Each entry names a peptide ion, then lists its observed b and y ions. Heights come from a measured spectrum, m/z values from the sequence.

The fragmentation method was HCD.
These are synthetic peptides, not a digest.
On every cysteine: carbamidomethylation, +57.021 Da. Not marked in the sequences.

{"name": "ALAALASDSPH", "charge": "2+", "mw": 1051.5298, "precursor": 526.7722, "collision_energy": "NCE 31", "data": {"256.166": [1.000, "b3+"], "613.258": [0.897, "y6+"], "185.128": [0.829, "b2+"], "327.203": [0.640, "b4+"], "253.130": [0.597, "y2+"], "542.221": [0.468, "y5+"], "726.342": [0.466, "y7+"], "868.416": [0.453, "y9+"], "797.379": [0.319, "y8+"], "340.162": [0.148, "y3+"], "440.287": [0.135, "b5+"], "156.077": [0.127, "y1+"], "455.188": [0.115, "y4+"], "363.674": [0.083, "y7++"], "511.324": [0.034, "b6+"], "434.712": [0.019, "y9++"], "399.193": [0.013, "y8++"], "491.254": [0.010, "y10++"], "981.500": [0.004, "y10+"], "307.132": [0.003, "y6++"]}}

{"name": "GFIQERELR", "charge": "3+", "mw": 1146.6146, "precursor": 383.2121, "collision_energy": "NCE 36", "data": {"472.270": [1.000, "y7++"], "175.119": [0.795, "y1+"], "288.203": [0.601, "y2+"], "415.728": [0.440, "y6++"], "287.177": [0.160, "y4++"], "417.246": [0.134, "y3+"], "205.097": [0.078, "b2+"], "351.698": [0.059, "y5++"]}}

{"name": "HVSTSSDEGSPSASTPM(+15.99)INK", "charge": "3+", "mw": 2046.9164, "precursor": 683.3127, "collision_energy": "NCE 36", "data": {"618.328": [1.000, "y5+"], "237.135": [0.932, "b2+"], "714.305": [0.839, "b7+"], "987.401": [0.525, "b10+"], "964.477": [0.497, "y9+"], "147.113": [0.389, "y1+"], "806.408": [0.317, "y7+"], "1061.530": [0.295, "y10+"], "261.156": [0.279, "y2+"], "531.268": [0.276, "y10++"], "877.445": [0.251, "y8+"], "843.348": [0.250, "b8+"], "512.246": [0.244, "b5+"], "719.376": [0.218, "y6+"], "374.240": [0.207, "y3+"], "324.167": [0.190, "b3+"], "1787.775": [0.111, "b18+"]}}

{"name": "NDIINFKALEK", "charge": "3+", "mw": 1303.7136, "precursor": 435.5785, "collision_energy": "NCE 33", "data": {"481.787": [1.000, "y8++"], "425.245": [0.994, "y7++"], "849.483": [0.521, "y7+"], "460.277": [0.511, "y4+"], "735.440": [0.422, "y6+"], "147.113": [0.386, "y1+"], "588.372": [0.335, "y5+"], "230.077": [0.286, "b2+"], "368.224": [0.179, "y6++"], "389.239": [0.150, "y3+"], "276.155": [0.124, "y2+"], "962.567": [0.111, "y8+"], "538.329": [0.090, "y9++"], "343.161": [0.053, "b3+"], "595.843": [0.039, "y10++"], "294.689": [0.028, "y5++"], "230.642": [0.009, "y4++"]}}

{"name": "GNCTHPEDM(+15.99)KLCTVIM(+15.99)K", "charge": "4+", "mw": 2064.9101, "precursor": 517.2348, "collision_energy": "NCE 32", "data": {"748.862": [1.000, "y12++"], "172.072": [0.626, "b2+"], "407.232": [0.584, "y3+"], "632.289": [0.567, "y15+++"], "147.113": [0.538, "y1+"], "499.577": [0.423, "y12+++"], "294.148": [0.386, "y2+"], "578.300": [0.351, "y9++"], "767.379": [0.349, "y6+"], "545.263": [0.255, "y13+++"], "578.946": [0.243, "y14+++"], "607.348": [0.234, "y5+"], "635.814": [0.170, "y10++"], "880.463": [0.154, "y7+"], "700.335": [0.075, "y11++"], "332.102": [0.070, "b3+"], "384.193": [0.061, "y6++"], "504.783": [0.051, "y8++"]}}

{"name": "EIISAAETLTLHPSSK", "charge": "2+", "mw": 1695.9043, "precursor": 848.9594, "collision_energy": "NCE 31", "data": {"418.230": [1.000, "y4+"], "243.134": [0.970, "b2+"], "1183.632": [0.755, "y11+"], "1341.701": [0.622, "y13+"], "983.552": [0.511, "y9+"], "769.420": [0.454, "y7+"], "555.289": [0.439, "y5+"], "1112.595": [0.426, "y10+"], "882.504": [0.283, "y8+"], "1254.669": [0.266, "y12+"], "727.896": [0.230, "y14++"], "668.373": [0.192, "y6+"], "147.113": [0.144, "y1+"], "321.177": [0.130, "y3+"], "1454.785": [0.126, "y14+"], "627.838": [0.073, "y12++"], "234.145": [0.068, "y2+"], "1279.689": [0.064, "b12+"], "671.354": [0.063, "y13++"], "585.324": [0.061, "b6+"], "443.250": [0.057, "b4+"], "356.218": [0.057, "b3+"], "714.367": [0.055, "b7+"]}}

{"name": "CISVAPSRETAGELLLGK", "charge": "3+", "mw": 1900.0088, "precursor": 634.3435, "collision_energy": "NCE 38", "data": {"204.134": [1.000, "y2+"], "317.218": [0.549, "y3+"], "147.113": [0.353, "y1+"], "274.122": [0.315, "b2+"], "159.113": [0.247, "y3++"], "361.154": [0.216, "b3+"], "814.454": [0.145, "y16++"], "721.404": [0.126, "y14++"], "430.302": [0.124, "y4+"], "685.886": [0.088, "y13++"], "543.386": [0.061, "y5+"], "1370.764": [0.038, "y13+"], "436.226": [0.029, "b8++"], "770.938": [0.025, "y15++"]}}